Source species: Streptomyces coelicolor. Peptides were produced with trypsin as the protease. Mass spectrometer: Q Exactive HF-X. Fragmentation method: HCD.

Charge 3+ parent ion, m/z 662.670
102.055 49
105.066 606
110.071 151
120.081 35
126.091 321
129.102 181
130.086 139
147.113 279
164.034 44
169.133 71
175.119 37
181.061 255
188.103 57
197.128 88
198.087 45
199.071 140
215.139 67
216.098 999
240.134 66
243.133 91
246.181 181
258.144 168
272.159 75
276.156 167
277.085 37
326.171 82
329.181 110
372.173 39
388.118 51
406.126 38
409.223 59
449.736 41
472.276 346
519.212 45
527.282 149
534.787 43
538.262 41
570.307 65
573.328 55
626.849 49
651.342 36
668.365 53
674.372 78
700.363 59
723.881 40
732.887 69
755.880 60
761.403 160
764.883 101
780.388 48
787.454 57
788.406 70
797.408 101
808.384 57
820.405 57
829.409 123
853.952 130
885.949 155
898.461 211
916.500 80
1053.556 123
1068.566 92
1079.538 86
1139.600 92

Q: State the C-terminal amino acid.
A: The residue is lysine (K).

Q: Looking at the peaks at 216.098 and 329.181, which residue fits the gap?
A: gap=113.083; residue=leucine or isoleucine (L/I); residue mass=113.084

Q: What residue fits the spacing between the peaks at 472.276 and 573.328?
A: Observed difference: 101.052. Matching residue: threonine (T). Residue mass: 101.048.

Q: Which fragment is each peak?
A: 147.113 -> y1; 276.156 -> y2; 472.276 -> y4; 573.328 -> y5; 674.372 -> y6; 761.403 -> y7; 898.461 -> y8; 449.736 -> y8++; 1068.566 -> y9; 534.787 -> y9++; 1139.600 -> y10; 570.307 -> y10++; 626.849 -> y11++; 700.363 -> y12++; 764.883 -> y13++; 829.409 -> y14++; 885.949 -> y15++; 216.098 -> b2; 329.181 -> b3; 129.102 -> y1-H2O; 130.086 -> y1-NH3; 258.144 -> y2-H2O; 668.365 -> y12-CH4SO++; 732.887 -> y13-CH4SO++; 755.880 -> y13-H2O++; 797.408 -> y14-CH4SO++; 820.405 -> y14-H2O++; 853.952 -> y15-CH4SO++; 198.087 -> b2-H2O; 199.071 -> b2-NH3; 188.103 -> a2; 169.133 -> internal PV-CO; 197.128 -> internal PV; 215.139 -> internal LE-CO; 243.133 -> internal LE; 277.085 -> internal EM(ox); 326.171 -> internal PVE; 372.173 -> internal LEE; 388.118 -> internal EEM(ox)-H2O; 406.126 -> internal EEM(ox); 519.212 -> internal LEEM(ox); 102.055 -> imm. E; 110.071 -> imm. H; 126.091 -> imm. K(ac)-NH3

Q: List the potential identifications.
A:
* SQLEEM(ox)LAK(ac)HSTTPVEK	0.99

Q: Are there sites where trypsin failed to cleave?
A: None.

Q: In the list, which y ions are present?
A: y1, y2, y4, y5, y6, y7, y8, y9, y10, y11, y12, y13, y14 and y15.